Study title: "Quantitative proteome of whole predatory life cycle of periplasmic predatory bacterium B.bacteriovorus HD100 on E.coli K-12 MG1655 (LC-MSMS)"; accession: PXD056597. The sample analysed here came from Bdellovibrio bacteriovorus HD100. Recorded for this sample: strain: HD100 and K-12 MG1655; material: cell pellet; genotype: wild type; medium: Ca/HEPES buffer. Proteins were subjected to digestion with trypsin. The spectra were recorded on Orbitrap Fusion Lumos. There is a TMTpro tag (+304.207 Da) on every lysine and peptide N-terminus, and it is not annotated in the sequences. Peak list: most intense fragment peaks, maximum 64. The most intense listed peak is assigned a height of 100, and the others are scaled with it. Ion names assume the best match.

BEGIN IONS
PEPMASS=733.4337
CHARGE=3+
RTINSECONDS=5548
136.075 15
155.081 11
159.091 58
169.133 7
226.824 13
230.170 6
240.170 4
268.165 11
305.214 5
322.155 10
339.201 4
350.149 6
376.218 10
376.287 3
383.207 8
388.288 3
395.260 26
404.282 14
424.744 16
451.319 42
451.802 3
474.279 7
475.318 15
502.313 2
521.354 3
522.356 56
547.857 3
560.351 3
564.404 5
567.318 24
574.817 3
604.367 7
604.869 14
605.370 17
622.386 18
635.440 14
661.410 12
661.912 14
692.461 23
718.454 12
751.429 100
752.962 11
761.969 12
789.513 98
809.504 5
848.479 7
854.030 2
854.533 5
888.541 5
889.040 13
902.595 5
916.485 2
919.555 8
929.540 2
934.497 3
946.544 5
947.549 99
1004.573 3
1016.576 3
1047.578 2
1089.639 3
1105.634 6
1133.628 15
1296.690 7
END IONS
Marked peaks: {"451.319": "y1", "522.356": "y2", "635.440": "y3", "692.461": "y4", "789.513": "y5", "395.260": "y5++", "902.595": "y6", "451.802": "y6++", "404.282": "b1", "475.318": "b2", "622.386": "b3", "751.429": "b4", "848.479": "b5", "947.549": "b6", "1133.628": "b7", "1296.690": "b8", "929.540": "b6-H2O", "376.287": "a1", "919.555": "a6", "1105.634": "a7", "155.081": "int PG", "268.165": "int LPG", "322.155": "int WY-CO", "339.201": "int PGIA", "350.149": "int WY", "383.207": "int PVW", "136.075": "Imm-Y", "159.091": "Imm-W", "305.214": "cleaved tag"}
Peptide: VAFEPVWYLPGIAK (confidence 99%)
Modified residues: only the fixed ones
Formula: C96[13C]14H166N18[15N]4O24
Monoisotopic mass: 2197.2796 Da
Matched intensity: 73%
Backbone bonds with an ion: 13 of 13
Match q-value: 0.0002
Organism: Bdellovibrio bacteriovorus